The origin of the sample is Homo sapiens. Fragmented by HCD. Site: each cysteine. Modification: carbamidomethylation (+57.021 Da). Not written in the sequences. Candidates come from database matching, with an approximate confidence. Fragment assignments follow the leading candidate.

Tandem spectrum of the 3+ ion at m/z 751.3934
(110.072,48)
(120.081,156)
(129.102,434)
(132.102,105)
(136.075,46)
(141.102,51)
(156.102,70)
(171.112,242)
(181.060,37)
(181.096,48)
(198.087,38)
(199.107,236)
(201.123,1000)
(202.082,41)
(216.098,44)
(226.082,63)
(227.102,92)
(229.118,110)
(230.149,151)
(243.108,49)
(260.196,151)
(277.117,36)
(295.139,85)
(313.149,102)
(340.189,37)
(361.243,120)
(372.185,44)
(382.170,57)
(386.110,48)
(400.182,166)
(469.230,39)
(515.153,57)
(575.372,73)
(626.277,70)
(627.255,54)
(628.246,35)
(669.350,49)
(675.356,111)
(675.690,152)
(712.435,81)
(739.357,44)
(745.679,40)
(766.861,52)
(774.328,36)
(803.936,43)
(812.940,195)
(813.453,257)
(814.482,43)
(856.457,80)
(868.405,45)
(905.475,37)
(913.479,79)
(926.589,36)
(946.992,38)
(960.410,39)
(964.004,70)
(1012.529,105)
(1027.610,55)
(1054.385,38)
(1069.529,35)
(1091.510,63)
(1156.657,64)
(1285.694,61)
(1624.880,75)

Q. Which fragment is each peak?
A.
132.10 → y1+
260.20 → y2+
361.24 → y3+
575.37 → y5+
712.44 → y6+
1027.61 → y9+
1156.66 → y10+
1285.69 → y11+
1624.88 → y14+
812.94 → y14++
856.46 → y15++
913.48 → y16++
964.00 → y17++
1012.53 → y18++
675.36 → y18+++
229.12 → b2+
803.94 → y14-H2O++
201.12 → a2+
171.11 → int PT-CO
181.10 → int PT-H2O
198.09 → int TN-H2O
199.11 → int PT
202.08 → int NS
216.10 → int TN
227.10 → int PE
230.15 → int TK
295.14 → int PTN-H2O
313.15 → int PTN
340.19 → int PEL
400.18 → int PTNS
469.23 → int PELE
626.28 → int PTNSPE
110.07 → immonium H
675.69 → y18+++ 13C

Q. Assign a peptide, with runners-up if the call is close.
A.
1. DIPTNSPELEETLTHTITKL, 99%